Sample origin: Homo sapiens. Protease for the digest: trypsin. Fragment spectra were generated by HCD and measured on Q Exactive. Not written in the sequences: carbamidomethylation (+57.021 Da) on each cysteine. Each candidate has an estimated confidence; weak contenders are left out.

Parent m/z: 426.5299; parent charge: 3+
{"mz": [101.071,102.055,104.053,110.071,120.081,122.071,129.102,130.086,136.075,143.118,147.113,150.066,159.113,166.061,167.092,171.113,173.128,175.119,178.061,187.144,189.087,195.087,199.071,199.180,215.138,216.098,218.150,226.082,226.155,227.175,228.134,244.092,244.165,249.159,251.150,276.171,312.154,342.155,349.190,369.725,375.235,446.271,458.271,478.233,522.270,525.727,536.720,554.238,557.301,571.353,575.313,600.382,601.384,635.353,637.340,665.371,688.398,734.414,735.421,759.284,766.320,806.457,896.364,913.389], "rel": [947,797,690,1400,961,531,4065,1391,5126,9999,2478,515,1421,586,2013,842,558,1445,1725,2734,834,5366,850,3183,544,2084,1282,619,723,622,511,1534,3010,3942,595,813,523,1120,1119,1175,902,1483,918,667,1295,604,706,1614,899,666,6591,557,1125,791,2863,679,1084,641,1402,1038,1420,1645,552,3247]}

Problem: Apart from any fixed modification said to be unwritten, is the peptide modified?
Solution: None to report.

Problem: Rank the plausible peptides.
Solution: GIGHFCQEMAK
Est. probability: 99%

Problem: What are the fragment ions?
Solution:
m/z 147.11: y1
m/z 218.15: y2
m/z 349.19: y3
m/z 478.23: y4
m/z 766.32: y6
m/z 913.39: y7
m/z 525.73: y8++
m/z 554.24: y9++
m/z 171.11: b2
m/z 228.13: b3
m/z 129.10: y1-H2O
m/z 130.09: y1-NH3
m/z 896.36: y7-NH3
m/z 143.12: a2
m/z 342.16: GHF internal
m/z 101.07: immonium Q
m/z 102.06: immonium E
m/z 104.05: immonium M
m/z 110.07: immonium H
m/z 120.08: immonium F

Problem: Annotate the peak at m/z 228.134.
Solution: The m/z 228.134 peak is b3, meaning the first 3 residues (GIG), charge 1+.